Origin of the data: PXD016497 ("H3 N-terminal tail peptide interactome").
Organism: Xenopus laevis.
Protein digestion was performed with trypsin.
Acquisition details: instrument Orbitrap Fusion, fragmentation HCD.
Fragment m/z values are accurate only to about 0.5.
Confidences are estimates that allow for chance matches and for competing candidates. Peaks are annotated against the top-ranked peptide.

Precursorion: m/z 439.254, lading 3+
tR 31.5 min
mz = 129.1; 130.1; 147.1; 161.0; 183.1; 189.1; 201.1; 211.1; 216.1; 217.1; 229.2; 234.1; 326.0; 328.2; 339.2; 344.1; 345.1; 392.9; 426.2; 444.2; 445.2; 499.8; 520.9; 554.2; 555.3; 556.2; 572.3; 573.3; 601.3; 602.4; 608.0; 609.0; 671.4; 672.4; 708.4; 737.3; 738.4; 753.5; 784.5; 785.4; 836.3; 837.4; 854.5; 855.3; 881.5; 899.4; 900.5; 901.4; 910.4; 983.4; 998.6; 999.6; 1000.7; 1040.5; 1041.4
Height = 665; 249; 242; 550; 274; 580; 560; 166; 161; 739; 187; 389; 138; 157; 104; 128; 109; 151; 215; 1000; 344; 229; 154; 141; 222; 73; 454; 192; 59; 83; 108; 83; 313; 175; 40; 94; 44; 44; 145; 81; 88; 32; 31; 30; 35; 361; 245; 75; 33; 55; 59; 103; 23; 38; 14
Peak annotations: 129.1 (y1-H2O); 147.1 (y1); 161.0 (a2); 189.1 (b2); 216.1 (y2-H2O); 217.1 (y2-NH3); 234.1 (y2); 392.9 (y7^2); 426.2 (y4-H2O); 444.2 (y4); 445.2 (y4 13C); 499.8 (y9^2); 554.2 (y5-H2O); 555.3 (y5-NH3 or y10-H2O^2); 572.3 (y5); 573.3 (y5 13C); 608.0 (y11^2); 671.4 (y6); 672.4 (y6 13C); 784.5 (y7); 785.4 (y7 13C); 854.5 (b8-H2O); 881.5 (y8-H2O); 899.4 (y8); 900.5 (y8 13C); 998.6 (y9)
Hits:
* TSEVDLVKPLSK, secure, 99%
Modified residues: none; Formula: C58H102N14O20; Calculated mass: 1314.7395 Da; Bonds covered: 10 of 11; Measured neutral mass: 1314.740 Da; Stretches of unproven order: P9-L10